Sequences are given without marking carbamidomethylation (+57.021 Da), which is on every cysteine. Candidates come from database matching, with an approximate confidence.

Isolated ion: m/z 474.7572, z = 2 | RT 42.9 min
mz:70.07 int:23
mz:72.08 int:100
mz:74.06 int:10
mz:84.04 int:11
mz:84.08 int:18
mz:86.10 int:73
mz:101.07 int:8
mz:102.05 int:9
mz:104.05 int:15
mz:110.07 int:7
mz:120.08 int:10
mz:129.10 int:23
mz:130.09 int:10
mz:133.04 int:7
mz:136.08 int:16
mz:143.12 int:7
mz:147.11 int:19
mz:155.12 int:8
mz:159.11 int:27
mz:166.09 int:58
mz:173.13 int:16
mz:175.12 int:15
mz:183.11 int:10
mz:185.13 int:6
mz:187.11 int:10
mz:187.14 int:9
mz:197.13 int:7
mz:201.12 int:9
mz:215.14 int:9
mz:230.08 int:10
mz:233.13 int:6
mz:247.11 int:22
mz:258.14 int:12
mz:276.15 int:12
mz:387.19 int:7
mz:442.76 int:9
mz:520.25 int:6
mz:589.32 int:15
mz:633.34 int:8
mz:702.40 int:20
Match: VM(ox)IALEEK - very high
Chemical formula: C41H73N9O14S
Monoisotopic mass: 947.4998 Da
Precursor error: +0.1 ppm
Matched intensity: 58%
Cleavages seen: 4 of 7
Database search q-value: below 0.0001
Residues whose order the peaks leave open: V1-M2, A4-E6
Labelled peaks: 72.08 immonium V; 84.04 immonium E-18; 84.08 immonium K-17; 86.10 immonium L/I; 102.05 immonium E; 104.05 immonium M; 129.10 y1-18; 130.09 y1-17; 147.11 y1; 183.11 b2-64; 185.13 internal IA; 247.11 b2; 258.14 y2-18; 276.15 y2; 387.19 y3-18; 442.76 parent-64^2; 589.32 y5; 702.40 y6

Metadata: Origin (species): Sparus aurata. Sample details: material: skin mucus; treatment: hypoxia. Digestion: trypsin. The data come from Q Exactive.